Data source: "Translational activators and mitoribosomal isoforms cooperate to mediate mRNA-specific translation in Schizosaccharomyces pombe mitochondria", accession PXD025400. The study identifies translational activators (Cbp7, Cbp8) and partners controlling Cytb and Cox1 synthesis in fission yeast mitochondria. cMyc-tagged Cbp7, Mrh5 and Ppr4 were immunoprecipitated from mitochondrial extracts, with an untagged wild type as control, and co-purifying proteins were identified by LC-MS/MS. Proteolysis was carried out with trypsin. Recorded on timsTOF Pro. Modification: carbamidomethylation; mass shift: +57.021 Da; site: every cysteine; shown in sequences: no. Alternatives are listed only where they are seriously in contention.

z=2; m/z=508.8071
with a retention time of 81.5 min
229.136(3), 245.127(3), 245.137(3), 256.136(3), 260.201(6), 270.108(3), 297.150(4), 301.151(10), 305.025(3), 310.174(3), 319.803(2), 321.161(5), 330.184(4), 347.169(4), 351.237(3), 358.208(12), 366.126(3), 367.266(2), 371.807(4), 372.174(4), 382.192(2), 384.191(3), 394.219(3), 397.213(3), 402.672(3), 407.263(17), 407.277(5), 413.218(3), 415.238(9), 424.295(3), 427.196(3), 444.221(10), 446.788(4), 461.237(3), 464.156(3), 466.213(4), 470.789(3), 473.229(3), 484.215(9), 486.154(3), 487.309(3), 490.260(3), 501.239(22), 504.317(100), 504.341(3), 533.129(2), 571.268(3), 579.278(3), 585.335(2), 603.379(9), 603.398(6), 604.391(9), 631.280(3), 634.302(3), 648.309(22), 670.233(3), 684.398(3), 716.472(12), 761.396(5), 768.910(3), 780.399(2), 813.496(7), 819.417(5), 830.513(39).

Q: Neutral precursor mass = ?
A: M = (m/z − 1.00728) × 2 = 1015.600 Da.

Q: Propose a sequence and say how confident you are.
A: SVNLVPFLK
Probability: 99%

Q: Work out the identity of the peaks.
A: 260.20: y2, 407.26: y3, 504.32: y4, 603.38: y5, 716.47: y6, 830.51: y7, 301.15: b3, 813.50: y7-NH3, 397.21: b4-NH3, 245.13: PF internal

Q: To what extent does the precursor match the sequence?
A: Against the calculated m/z of 508.8106, the error is -6.8 ppm.

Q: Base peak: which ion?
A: The m/z 504.317 peak is y4, meaning the last 4 residues (PFLK), charge 1+.

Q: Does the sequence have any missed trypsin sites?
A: Zero.

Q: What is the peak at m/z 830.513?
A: That peak, m/z 830.513, is y7: the last 7 residues (NLVPFLK), charge 1+.